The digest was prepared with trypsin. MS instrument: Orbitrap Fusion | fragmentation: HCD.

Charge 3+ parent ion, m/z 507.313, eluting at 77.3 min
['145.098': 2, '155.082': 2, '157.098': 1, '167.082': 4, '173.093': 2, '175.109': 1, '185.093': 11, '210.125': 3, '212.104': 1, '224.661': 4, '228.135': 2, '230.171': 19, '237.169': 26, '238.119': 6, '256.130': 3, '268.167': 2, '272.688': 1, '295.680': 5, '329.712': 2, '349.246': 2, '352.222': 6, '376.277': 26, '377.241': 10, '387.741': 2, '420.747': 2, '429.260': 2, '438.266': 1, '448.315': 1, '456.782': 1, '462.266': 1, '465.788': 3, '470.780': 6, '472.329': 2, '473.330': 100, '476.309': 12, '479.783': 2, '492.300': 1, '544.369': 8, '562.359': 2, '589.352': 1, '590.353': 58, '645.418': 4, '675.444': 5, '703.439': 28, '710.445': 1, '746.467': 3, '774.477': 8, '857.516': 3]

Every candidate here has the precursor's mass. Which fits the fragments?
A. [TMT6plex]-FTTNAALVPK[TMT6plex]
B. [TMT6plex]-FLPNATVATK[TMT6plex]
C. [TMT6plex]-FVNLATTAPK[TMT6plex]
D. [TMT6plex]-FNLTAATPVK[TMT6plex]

Final answer: C, [TMT6plex]-FVNLATTAPK[TMT6plex]. The b and y ions that match come to 4 for A, 2 for B, 12 for C and 2 for D.

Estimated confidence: very strong, 99%
Ion assignments: 145.098 [internal-AT-CO], 155.082 [internal-AT-H2O], 173.093 [internal-AT], 228.135 [internal-NL], 230.171 [cleaved tag], 237.169 [y2²⁺], 272.688 [y3²⁺], 349.246 [a1], 376.277 [y1], 377.241 [b1], 448.315 [a2], 473.330 [y2], 476.309 [b2], 544.369 [y3], 562.359 [a3], 590.353 [b3], 645.418 [y4], 675.444 [a4], 703.439 [b4], 746.467 [y5], 774.477 [b5], 857.516 [b6-H2O]